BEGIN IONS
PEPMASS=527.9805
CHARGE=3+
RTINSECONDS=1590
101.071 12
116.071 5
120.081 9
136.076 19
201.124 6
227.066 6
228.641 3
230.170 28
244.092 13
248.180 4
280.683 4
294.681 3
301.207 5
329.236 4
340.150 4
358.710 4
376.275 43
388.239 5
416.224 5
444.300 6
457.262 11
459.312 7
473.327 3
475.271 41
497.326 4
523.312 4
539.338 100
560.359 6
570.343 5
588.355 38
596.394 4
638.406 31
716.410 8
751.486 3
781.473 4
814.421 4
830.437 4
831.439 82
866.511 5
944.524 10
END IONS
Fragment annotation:
  376.275 y1
  539.338 y2
  638.406 y3
  751.486 y4
  866.511 y5
  301.207 b1
  388.239 b2
  475.271 b3
  588.355 b4
  716.410 b5
  831.439 b6
  944.524 b7
  457.262 b3-H2O
  570.343 b4-H2O
  560.359 a4
  201.124 int. SL
  244.092 int. QD
  101.071 immonium Q
  136.076 immonium Y
  230.170 tag ion
Hits:
* [TMT6plex]-ASSLQDLVYK[TMT6plex]	0.99
Modifications: a TMT 6/10/11-plex tag on the N-terminus and a TMT 6/10/11-plex tag on K10; Elemental formula: C66[13C]8H122N14[15N]2O21; Calculated mass: 1580.9180 Da; Explained intensity: 83%; Protein: Structural maintenance of chromosomes protein 2 (SMC2, Q90988); Position in protein: 59-68; Organism: Gallus gallus; Order taken from the database: none

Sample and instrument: Organism of origin: Gallus gallus. Conditions of this sample: strain: specific-pathogen-free chicken; material: bursa of Fabricius; fraction: 8. Proteolytic enzyme: trypsin. These are HCD spectra acquired on Q Exactive Plus.